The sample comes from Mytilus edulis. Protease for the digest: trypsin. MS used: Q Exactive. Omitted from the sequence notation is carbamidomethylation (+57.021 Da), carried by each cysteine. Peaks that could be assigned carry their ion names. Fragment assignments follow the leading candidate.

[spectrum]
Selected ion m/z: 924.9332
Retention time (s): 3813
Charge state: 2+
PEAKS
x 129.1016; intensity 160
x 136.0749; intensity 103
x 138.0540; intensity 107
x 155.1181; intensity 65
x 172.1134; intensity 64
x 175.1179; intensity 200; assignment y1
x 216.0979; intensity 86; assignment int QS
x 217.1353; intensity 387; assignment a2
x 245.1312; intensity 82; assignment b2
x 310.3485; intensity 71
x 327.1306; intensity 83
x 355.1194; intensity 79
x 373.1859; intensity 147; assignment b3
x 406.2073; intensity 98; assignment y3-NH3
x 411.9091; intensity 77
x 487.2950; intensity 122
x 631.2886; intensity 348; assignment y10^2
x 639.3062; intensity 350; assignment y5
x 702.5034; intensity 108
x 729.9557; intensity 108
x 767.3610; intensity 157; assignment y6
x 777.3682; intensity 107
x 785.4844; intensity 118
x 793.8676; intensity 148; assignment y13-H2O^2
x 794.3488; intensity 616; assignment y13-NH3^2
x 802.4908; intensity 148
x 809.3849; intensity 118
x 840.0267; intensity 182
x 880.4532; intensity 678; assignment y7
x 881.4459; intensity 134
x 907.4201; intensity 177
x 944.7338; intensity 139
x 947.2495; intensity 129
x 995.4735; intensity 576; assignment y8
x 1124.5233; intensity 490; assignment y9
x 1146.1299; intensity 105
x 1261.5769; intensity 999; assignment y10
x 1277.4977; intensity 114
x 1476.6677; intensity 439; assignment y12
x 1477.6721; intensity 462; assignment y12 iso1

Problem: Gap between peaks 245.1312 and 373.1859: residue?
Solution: The spacing comes out at 128.0547. That corresponds to glutamine (Q), residue mass 128.0586.

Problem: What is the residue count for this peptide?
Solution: Peptide length = 15 residues.

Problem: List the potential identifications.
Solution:
  MIQSQHEDLQSEFTR | high, 99%